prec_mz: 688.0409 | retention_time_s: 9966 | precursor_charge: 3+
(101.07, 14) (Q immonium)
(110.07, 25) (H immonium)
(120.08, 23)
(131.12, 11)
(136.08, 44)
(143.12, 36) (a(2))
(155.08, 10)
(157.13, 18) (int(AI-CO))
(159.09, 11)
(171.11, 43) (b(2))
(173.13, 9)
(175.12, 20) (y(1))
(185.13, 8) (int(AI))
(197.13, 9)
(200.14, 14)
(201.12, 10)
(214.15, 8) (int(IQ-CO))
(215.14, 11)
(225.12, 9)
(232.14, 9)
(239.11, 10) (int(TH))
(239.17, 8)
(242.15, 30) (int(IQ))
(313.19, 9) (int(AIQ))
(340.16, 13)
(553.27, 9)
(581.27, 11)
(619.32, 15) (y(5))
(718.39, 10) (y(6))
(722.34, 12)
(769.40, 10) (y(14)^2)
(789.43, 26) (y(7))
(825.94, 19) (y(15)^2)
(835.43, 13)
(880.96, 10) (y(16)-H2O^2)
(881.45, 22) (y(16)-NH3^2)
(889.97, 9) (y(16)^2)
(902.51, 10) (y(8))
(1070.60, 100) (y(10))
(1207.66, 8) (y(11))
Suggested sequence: VAIQLNDTHPAIAVAELMR, probability 99%
Mods: none
Calculated monoisotopic mass: 2061.1041 Da
Precursor mass error: -1.6 ppm
Backbone bonds with an ion: 11 of 18
Neutral mass: 2061.101 Da

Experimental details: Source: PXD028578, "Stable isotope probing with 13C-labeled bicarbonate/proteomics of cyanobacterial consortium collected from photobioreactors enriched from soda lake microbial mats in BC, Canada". Material from Phormidium sp. OSCR was analysed. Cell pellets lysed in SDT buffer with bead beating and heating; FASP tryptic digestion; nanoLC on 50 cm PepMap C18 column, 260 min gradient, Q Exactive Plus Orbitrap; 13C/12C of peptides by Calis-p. The sample: material: cell pellet; treatment: 13C-bicarbonate (2% 13C); setting: stirred photobioreactor, 16:8 h light:dark. Proteins were proteolysed with trypsin. Fragmentation technique: HCD.